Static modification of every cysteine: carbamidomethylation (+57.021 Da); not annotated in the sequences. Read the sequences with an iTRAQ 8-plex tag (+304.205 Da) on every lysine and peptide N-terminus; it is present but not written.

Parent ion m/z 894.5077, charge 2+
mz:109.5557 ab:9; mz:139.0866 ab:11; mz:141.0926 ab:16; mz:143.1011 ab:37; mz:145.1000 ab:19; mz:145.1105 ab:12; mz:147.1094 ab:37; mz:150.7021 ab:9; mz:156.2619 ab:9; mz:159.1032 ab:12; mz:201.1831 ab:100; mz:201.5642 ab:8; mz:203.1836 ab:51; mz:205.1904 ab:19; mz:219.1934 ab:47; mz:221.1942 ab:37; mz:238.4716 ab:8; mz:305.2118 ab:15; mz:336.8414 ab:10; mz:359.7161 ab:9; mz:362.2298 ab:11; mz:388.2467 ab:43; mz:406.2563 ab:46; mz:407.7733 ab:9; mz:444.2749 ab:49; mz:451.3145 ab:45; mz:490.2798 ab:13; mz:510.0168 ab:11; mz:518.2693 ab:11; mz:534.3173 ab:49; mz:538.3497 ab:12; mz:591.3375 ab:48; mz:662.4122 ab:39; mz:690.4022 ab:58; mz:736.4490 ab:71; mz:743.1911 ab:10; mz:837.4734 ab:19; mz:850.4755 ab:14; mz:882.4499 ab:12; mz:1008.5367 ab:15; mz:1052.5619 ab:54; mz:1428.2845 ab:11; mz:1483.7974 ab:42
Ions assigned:
451.31 y1 +K
538.35 y2 +S
736.45 y4 +PT
406.26 b1 +T
534.32 b2 +Q
591.34 b3 +G
690.40 b4 +V
837.47 b5 +F
1052.56 b7 +TN
662.41 a4
305.21 cleaved tag
Proposed sequence: TQGVFTNPTSK
Match probability: 99%
Theoretical neutral mass: 1787.0039 Da; Error: -1.7 ppm; Share of listed intensity explained: 39%; From protein: fructose-bisphosphatase (PCOR1329_LOCUS69650, A0ABN9WTR9); Neutral mass: 1787.001 Da; Residues whose order the peaks leave open: T6-N7, P8-T9

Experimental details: Sample origin: Prorocentrum donghaiense. Conditions of this sample: material: cells; medium: K medium in filtered seawater (30 psu); itraq mix: 19, 22, 25 and 28 °C, two biological replicates each. The protein sample was treated with trypsin for digestion. Tandem mass spectra were obtained on Q Exactive by means of HCD fragmentation.